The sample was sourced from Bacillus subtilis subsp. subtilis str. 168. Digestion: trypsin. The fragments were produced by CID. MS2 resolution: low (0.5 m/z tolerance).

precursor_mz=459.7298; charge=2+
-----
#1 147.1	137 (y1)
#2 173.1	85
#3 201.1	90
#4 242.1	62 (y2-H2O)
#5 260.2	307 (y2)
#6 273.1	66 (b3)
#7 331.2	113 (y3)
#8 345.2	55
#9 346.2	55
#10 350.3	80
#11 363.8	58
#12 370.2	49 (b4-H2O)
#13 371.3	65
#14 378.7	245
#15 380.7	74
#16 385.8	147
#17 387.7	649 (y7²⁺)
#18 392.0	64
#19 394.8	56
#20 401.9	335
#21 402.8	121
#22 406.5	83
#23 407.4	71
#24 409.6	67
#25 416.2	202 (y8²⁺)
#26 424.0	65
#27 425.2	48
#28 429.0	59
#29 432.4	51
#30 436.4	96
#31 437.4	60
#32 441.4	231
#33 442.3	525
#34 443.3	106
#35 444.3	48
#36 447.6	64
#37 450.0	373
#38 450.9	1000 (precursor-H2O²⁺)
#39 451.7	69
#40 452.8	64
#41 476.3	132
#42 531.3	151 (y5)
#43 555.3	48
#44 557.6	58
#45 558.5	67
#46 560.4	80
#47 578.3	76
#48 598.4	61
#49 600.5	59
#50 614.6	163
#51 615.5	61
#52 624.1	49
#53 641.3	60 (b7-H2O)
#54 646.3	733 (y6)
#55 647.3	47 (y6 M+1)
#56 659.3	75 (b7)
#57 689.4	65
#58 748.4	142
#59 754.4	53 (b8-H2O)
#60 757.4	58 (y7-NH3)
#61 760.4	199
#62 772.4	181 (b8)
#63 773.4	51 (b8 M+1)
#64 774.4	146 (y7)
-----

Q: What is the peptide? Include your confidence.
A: SGQDEAALK
Conf.: 99%